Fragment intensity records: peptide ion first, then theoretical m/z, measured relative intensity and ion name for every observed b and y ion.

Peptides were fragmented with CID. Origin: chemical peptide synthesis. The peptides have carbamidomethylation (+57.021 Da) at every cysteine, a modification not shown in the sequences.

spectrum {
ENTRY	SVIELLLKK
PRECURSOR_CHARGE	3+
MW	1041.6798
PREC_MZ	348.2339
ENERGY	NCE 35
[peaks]
187.108 | 11 [b2]
372.255 | 2 [y6^2]
429.234 | 100 [b4]
478.331 | 1 [y8^2]
}

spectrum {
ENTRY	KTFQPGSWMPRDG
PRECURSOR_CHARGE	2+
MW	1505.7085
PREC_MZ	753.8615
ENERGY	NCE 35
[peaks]
377.218 | 2 [b3]
444.220 | 18 [y4]
453.200 | 1 [y8^2]
501.727 | 3 [y9^2]
505.277 | 4 [b4]
565.756 | 1 [y10^2]
575.261 | 9 [y5]
658.832 | 3 [b11^2]
659.351 | 3 [b6]
689.814 | 2 [y12^2]
716.346 | 17 [b12^2]
746.383 | 4 [b7]
761.340 | 3 [y6]
848.372 | 3 [y7]
905.393 | 6 [y8]
932.462 | 4 [b8]
1002.446 | 100 [y9]
1063.503 | 11 [b9]
1130.505 | 8 [y10]
1277.573 | 13 [y11]
1378.621 | 12 [y12]
}

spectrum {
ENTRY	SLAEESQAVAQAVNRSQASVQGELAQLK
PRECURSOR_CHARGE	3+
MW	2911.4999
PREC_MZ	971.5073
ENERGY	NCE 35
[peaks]
388.255 | 8 [y3]
401.203 | 2 [b4]
459.293 | 16 [y4]
530.246 | 4 [b5]
572.377 | 15 [y5]
617.278 | 3 [b6]
636.351 | 5 [y12^2]
679.867 | 4 [y13^2]
701.419 | 11 [y6]
745.336 | 8 [b7]
757.918 | 12 [y14^2]
758.441 | 72 [y7]
777.897 | 21 [b15^2]
814.939 | 61 [y15^2]
816.373 | 27 [b8]
821.413 | 12 [b16^2]
864.474 | 32 [y16^2]
885.442 | 47 [b17^2]
886.499 | 86 [y8]
899.992 | 32 [y17^2]
915.442 | 22 [b9]
920.961 | 80 [b18^2]
964.021 | 3 [y18^2]
964.477 | 1 [b19^2]
985.568 | 25 [y9]
986.479 | 18 [b10]
999.540 | 100 [y19^2]
1014.011 | 19 [b20^2]
1049.074 | 58 [y20^2]
1072.600 | 58 [y10]
1078.041 | 46 [b21^2]
1084.593 | 54 [y21^2]
1106.551 | 14 [b22^2]
1114.537 | 13 [b11]
1143.637 | 50 [y11]
1148.622 | 26 [y22^2]
1171.073 | 11 [b23^2]
1185.575 | 16 [b12]
1192.138 | 42 [y23^2]
1227.615 | 40 [b24^2]
1256.659 | 39 [y24^2]
1263.133 | 43 [b25^2]
1271.695 | 8 [y12]
1284.643 | 19 [b13]
1321.181 | 17 [y25^2]
1327.162 | 31 [b26^2]
1356.699 | 19 [y26^2]
1358.727 | 7 [y13]
1383.704 | 34 [b27^2]
1398.686 | 6 [b14]
1554.787 | 4 [b15]
1769.878 | 2 [b17]
1840.915 | 1 [b18]
}

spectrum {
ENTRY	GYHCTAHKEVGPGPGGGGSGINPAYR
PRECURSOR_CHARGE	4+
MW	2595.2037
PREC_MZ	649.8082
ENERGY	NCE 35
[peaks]
253.640 | 9 [y4^2]
310.661 | 11 [y5^2]
338.182 | 4 [y2]
367.203 | 3 [y6^2]
395.714 | 3 [y7^2]
409.219 | 4 [y3]
439.230 | 4 [y8^2]
467.741 | 3 [y9^2]
478.214 | 2 [b8^2]
496.251 | 2 [y10^2]
497.898 | 2 [b14^3]
506.272 | 63 [y4]
516.905 | 3 [b15^3]
524.762 | 1 [y11^2]
535.912 | 7 [b16^3]
542.735 | 2 [b9^2]
554.920 | 10 [b17^3]
573.927 | 12 [b18^3]
590.636 | 3 [y19^3]
592.269 | 8 [b10^2]
601.799 | 4 [y13^2]
602.937 | 34 [b19^3]
619.229 | 2 [b5]
620.315 | 71 [y5]
621.945 | 40 [b20^3]
630.310 | 2 [y14^2]
659.639 | 16 [b21^3]
660.001 | 16 [y21^3]
678.836 | 2 [y15^2]
690.266 | 1 [b6]
693.684 | 2 [y22^3]
697.817 | 100 [b13^2]
707.347 | 1 [y16^2]
730.004 | 3 [b23^3]
733.399 | 11 [y6]
753.684 | 4 [b24^3]
774.854 | 5 [b15^2]
790.421 | 18 [y7]
792.714 | 2 [y24^3]
803.365 | 9 [b16^2]
808.038 | 4 [b25^3]
827.325 | 1 [b7]
831.876 | 5 [b17^2]
860.386 | 8 [b18^2]
877.453 | 4 [y8]
885.450 | 1 [y19^2]
903.902 | 13 [b19^2]
932.413 | 50 [b20^2]
934.474 | 3 [y9]
988.955 | 23 [b21^2]
991.496 | 2 [y10]
1045.977 | 10 [b22^2]
}

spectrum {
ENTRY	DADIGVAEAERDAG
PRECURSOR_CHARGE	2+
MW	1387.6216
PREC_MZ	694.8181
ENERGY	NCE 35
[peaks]
262.103 | 4 [y3]
302.098 | 10 [b3]
415.182 | 8 [b4]
418.204 | 13 [y4]
459.220 | 2 [y9^2]
472.204 | 8 [b5]
487.731 | 2 [y10^2]
544.273 | 8 [y11^2]
547.247 | 17 [y5]
564.270 | 16 [b11^2]
571.272 | 32 [b6]
601.786 | 12 [y12^2]
618.284 | 18 [y6]
621.784 | 87 [b12^2]
637.305 | 8 [y13^2]
642.309 | 19 [b7]
657.302 | 100 [b13^2]
747.327 | 19 [y7]
771.352 | 11 [b8]
818.364 | 44 [y8]
842.389 | 15 [b9]
917.432 | 7 [y9]
971.432 | 11 [b10]
974.454 | 29 [y10]
1087.538 | 4 [y11]
1127.533 | 13 [b11]
1242.560 | 7 [b12]
}

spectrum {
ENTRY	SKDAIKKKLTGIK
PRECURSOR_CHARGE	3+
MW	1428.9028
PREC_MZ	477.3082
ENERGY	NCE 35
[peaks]
147.113 | 5 [y1]
159.113 | 2 [y3^2]
201.603 | 1 [b4^2]
209.637 | 1 [y4^2]
216.134 | 2 [b2]
258.145 | 2 [b5^2]
260.197 | 1 [y2]
317.218 | 2 [y3]
322.192 | 4 [b6^2]
330.226 | 5 [y6^2]
331.161 | 2 [b3]
386.240 | 16 [b7^2]
394.274 | 21 [y7^2]
402.198 | 39 [b4]
418.266 | 10 [y4]
450.287 | 24 [b8^2]
458.321 | 82 [y8^2]
506.829 | 9 [b9^2]
515.282 | 100 [b5]
531.350 | 18 [y5]
550.382 | 4 [y10^2]
557.353 | 10 [b10^2]
585.864 | 10 [b11^2]
607.895 | 5 [y11^2]
642.406 | 88 [b12^2]
643.377 | 21 [b6]
659.445 | 24 [y6]
771.472 | 4 [b7]
787.540 | 12 [y7]
}

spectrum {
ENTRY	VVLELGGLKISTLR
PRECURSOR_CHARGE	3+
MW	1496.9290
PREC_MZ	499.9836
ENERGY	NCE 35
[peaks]
199.144 | 6 [b2]
455.292 | 1 [b9^2]
472.798 | 2 [y9^2]
476.283 | 1 [y4]
529.340 | 3 [y10^2]
589.367 | 1 [y5]
593.861 | 4 [y11^2]
650.403 | 100 [y12^2]
699.938 | 4 [y13^2]
}

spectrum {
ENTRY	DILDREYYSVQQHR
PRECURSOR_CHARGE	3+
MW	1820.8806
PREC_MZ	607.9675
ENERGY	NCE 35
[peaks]
175.119 | 2 [y1]
229.118 | 6 [b2]
284.651 | 2 [y4^2]
312.178 | 8 [y2]
334.185 | 5 [y5^2]
342.202 | 2 [b3]
371.690 | 1 [b6^2]
377.701 | 10 [y6^2]
440.236 | 20 [y3]
453.222 | 1 [b7^2]
457.229 | 2 [b4]
459.233 | 8 [y7^2]
534.753 | 3 [b8^2]
540.765 | 7 [y8^2]
568.295 | 56 [y4]
578.269 | 7 [b9^2]
667.363 | 15 [y5]
683.337 | 21 [y10^2]
740.850 | 21 [y11^2]
742.373 | 16 [b6]
754.395 | 27 [y6]
755.862 | 14 [b12^2]
797.392 | 100 [y12^2]
824.392 | 7 [b13^2]
905.436 | 20 [b7]
917.459 | 6 [y7]
1068.500 | 10 [b8]
1155.532 | 10 [b9]
1254.600 | 4 [b10]
}

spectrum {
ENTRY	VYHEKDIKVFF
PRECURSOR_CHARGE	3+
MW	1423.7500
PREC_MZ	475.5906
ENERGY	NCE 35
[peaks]
166.086 | 38 [y1]
200.603 | 2 [b3^2]
263.139 | 10 [b2]
265.124 | 2 [b4^2]
313.155 | 9 [y2]
327.205 | 2 [y5^2]
329.171 | 10 [b5^2]
384.718 | 7 [y6^2]
386.685 | 7 [b6^2]
400.198 | 9 [b3]
412.223 | 4 [y3]
443.227 | 7 [b7^2]
448.766 | 14 [y7^2]
507.274 | 7 [b8^2]
513.287 | 5 [y8^2]
529.241 | 7 [b4]
540.318 | 9 [y4]
556.809 | 12 [b9^2]
581.816 | 91 [y9^2]
630.343 | 100 [b10^2]
653.402 | 7 [y5]
657.336 | 14 [b5]
663.348 | 36 [y10^2]
768.429 | 5 [y6]
772.362 | 1 [b6]
}